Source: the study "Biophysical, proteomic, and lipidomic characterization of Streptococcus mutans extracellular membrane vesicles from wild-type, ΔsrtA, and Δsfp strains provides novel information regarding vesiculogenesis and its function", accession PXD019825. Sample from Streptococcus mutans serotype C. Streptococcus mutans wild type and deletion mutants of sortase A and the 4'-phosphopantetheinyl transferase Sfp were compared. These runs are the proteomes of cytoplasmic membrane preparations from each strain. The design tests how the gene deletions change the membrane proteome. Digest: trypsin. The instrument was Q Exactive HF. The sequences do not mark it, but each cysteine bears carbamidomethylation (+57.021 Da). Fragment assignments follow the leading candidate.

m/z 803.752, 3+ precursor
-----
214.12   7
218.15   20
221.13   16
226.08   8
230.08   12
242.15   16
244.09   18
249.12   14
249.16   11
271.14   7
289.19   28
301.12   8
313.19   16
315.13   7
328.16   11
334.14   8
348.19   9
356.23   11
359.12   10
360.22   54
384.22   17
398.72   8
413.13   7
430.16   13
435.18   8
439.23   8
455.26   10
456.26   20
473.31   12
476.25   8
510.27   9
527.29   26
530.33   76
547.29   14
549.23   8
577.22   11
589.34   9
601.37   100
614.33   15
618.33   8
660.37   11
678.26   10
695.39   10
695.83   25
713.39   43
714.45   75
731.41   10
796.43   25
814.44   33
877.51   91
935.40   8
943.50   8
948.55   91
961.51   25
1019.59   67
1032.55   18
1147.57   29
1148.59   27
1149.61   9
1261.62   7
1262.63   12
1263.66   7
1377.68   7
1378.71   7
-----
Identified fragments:
214.12,internal-NV
218.15,y2+
221.13,internal-TF-CO
226.08,internal-NE-H2O
230.08,internal-DN
242.15,internal-LAG
244.09,internal-NE
249.12,internal-TF
289.19,y3+
301.12,internal-ADN
313.19,internal-AGIA
315.13,internal-NEA
328.16,internal-NNV
334.14,internal-FAD
348.19,b7-H2O++
359.12,internal-DNE
360.22,y4+
398.72,b8-H2O++
430.16,internal-ADNE
439.23,b4-NH3+
456.26,b4+
473.31,y5+
510.27,b5-NH3+
527.29,b5+
530.33,y6+
601.37,y7+
614.33,b6+
695.39,b7-H2O+
695.83,b13++
713.39,b7+
714.45,y8+
796.43,b8-H2O+
814.44,b8+
877.51,y9+
943.50,b9-H2O+
948.55,y10+
961.51,b9+
1019.59,y11+
1032.55,b10+
1147.57,b11+
1261.62,b12+
Interpretation: KNNVASVTFADNEAAYLAGIAAAK
Estimated confidence: 99%
Mods: none | Theoretical neutral mass: 2408.2336 Da | Cleavages seen: 19 of 23 | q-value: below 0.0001 | Source protein: BMP family protein (lpp, Q4U3W7) | Protein positions: 134-157 | Organism: Streptococcus mutans | Residues whose order the peaks leave open: K1-V4, A23-K24